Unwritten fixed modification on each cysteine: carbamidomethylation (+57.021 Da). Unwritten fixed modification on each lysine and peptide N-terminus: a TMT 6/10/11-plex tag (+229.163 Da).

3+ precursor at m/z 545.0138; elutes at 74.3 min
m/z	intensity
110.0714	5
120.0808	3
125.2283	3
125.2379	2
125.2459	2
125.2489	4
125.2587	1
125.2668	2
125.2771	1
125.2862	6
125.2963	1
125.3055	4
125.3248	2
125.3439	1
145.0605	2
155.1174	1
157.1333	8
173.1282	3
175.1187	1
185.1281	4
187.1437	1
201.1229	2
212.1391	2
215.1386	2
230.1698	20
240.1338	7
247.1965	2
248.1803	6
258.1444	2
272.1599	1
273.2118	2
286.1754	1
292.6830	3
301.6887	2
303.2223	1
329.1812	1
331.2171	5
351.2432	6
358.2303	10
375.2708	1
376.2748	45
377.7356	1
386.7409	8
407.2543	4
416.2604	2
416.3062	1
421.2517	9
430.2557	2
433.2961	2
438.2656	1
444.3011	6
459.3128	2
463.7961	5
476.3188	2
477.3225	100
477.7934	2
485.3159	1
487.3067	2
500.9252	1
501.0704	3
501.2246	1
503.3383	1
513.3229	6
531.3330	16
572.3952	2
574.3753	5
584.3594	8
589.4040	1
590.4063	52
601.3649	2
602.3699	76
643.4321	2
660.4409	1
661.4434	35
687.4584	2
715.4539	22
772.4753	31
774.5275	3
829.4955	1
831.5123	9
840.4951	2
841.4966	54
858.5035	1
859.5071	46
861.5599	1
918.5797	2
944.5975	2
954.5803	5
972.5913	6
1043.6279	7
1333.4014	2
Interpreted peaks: 376.2748 (y1 +K); 477.3225 (y2 +T); 590.4063 (y3 +I); 661.4434 (y4 +A); 774.5275 (y5 +L); 861.5599 (y6 +S); 918.5797 (y7 +G); 331.2171 (b1 +T); 444.3011 (b2 +L); 531.3330 (b3 +S); 602.3699 (b4 +A); 715.4539 (b5 +L); 772.4753 (b6 +G); 859.5071 (b7 +S); 972.5913 (b8 +L); 1043.6279 (b9 +A); 459.3128 (y2-18); 572.3952 (y3-18); 643.4321 (y4-18); 513.3229 (b3-18); 584.3594 (b4-18); 841.4966 (b7-18); 954.5803 (b8-18); 303.2223 (a1); 416.3062 (a2); 503.3383 (a3); 574.3753 (a4); 687.4584 (a5); 831.5123 (a7); 944.5975 (a8); 145.0605 (int. GS); 157.1333 (int. AL-28); 173.1282 (int. LS-28); 185.1281 (int. AL); 187.1437 (int. IT-28); 201.1229 (int. LS); 215.1386 (int. IT); 240.1338 (int. LGS-18); 258.1444 (int. LGS); 272.1599 (int. LSA); 286.1754 (int. AIT); 329.1812 (int. SALG); 230.1698 (cleaved tag)
Top candidate: TLSALGSLAITK, 99%
Mods: only the fixed ones
Theoretical neutral mass: 1632.0228 Da
Matched intensity: 82%
Backbone bonds with an ion: 11 of 11
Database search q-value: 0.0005
Protein's organism: Gadus morhua
Order not shown by the fragments: none

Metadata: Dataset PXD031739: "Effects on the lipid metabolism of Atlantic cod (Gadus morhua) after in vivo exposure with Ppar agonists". Sampled organism(s): Gadus morhua. Sample conditions: material: liver. The digestion used trypsin. Fragmentation was carried out by HCD, with Q Exactive as the instrument.